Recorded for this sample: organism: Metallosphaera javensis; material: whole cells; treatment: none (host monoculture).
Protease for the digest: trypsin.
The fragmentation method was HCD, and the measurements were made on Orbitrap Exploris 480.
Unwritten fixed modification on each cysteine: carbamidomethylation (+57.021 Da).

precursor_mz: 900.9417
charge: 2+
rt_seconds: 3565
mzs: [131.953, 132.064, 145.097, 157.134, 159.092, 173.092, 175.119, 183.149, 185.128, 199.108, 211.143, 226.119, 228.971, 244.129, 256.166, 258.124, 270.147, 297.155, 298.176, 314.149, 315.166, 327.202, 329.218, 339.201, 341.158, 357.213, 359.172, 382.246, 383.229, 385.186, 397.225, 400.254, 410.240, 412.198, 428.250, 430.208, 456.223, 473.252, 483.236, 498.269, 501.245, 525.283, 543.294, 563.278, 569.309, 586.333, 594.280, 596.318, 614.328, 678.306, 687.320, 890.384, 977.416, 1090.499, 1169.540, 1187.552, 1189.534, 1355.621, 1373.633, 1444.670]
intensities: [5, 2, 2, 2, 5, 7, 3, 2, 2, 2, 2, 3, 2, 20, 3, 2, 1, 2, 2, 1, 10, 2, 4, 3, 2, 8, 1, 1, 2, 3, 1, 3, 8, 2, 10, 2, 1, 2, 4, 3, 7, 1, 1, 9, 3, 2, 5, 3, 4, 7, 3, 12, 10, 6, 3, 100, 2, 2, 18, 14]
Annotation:
- 145.10: a2
- 157.13: int AI-CO
- 159.09: imm. W
- 173.09: b2
- 175.12: y1
- 183.15: int PL-CO
- 185.13: int AI
- 211.14: int PL
- 226.12: b3-H2O
- 244.13: b3
- 256.17: int AAI
- 258.12: int AW
- 298.18: int PLS
- 327.20: int AAIA
- 329.22: a4
- 339.20: b4-H2O
- 357.21: b4
- 397.23: int WPL
- 400.25: a5
- 410.24: b5-H2O
- 428.25: b5
- 563.28: y5
- 586.33: a6
- 594.28: y11^2
- 596.32: b6-H2O
- 614.33: b6
- 678.31: y6
- 687.32: y12^2
- 890.38: y8
- 977.42: y9
- 1090.50: y10
- 1169.54: y11-H2O
- 1187.55: y11
- 1355.62: y12-H2O
- 1373.63: y12
- 1444.67: y13
Suggested sequence: TAAIAWPLSPDDATSER
ID confidence: 99%
PTMs: none
Precursor error: -0.1 ppm
Share of listed intensity explained: 83%
Bonds covered: 11 of 16
Neutral mass: 1799.869 Da